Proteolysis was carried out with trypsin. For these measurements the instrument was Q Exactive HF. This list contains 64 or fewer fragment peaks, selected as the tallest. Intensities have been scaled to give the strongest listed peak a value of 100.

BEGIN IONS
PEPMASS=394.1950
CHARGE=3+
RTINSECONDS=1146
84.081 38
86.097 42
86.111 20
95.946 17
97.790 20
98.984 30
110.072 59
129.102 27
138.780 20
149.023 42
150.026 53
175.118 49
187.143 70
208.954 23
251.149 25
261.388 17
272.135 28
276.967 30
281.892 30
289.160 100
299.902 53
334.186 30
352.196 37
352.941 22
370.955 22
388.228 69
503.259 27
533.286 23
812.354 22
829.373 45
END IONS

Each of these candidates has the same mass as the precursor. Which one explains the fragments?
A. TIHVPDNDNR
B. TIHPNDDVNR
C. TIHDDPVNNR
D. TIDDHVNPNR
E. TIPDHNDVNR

Choose B, TIHPNDDVNR.

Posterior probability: 0.99
Fragment matches: 289.160: y2, 187.143: a2, 388.228: y3, 110.072: imm(H), 175.118: y1, 829.373: y7, 86.097: imm(L/I), 352.196: b3, 334.186: b3-H2O, 272.135: y2-NH3, 503.259: y4, 251.149: internal IH, 812.354: y7-NH3